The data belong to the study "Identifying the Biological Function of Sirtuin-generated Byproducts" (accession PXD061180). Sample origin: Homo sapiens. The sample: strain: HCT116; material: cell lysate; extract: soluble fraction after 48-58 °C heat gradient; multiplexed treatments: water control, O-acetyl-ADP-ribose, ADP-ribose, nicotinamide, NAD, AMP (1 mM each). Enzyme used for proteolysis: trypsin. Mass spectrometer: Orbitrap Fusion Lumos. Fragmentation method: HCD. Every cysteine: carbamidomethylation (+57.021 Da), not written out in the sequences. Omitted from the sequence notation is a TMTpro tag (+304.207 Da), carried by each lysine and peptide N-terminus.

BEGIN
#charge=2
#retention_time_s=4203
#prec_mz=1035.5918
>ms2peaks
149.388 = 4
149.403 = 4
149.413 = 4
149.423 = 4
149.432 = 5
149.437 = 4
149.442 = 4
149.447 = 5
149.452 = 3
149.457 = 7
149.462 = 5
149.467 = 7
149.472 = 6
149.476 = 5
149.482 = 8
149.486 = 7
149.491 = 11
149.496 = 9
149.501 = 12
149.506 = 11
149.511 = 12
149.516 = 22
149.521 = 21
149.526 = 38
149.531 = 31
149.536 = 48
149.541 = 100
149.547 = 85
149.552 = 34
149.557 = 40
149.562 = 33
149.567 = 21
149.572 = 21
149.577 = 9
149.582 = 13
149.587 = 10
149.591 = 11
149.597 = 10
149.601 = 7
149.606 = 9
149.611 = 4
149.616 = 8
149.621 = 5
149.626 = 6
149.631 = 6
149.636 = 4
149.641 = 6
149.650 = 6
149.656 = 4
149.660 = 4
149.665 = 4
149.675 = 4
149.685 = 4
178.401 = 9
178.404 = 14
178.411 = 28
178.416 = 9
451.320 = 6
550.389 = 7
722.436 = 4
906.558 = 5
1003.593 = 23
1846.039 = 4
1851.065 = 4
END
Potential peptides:
- M(+15.99)QGEIATILAGDVK (0.40)
Identified fragments:
| m/z | ion |
|---|---|
| 451.320 | y1 |
| 550.389 | y2 |
| 722.436 | y4 |
| 906.558 | y6 |
| 1003.593 | precursor-CH4SO^2+ |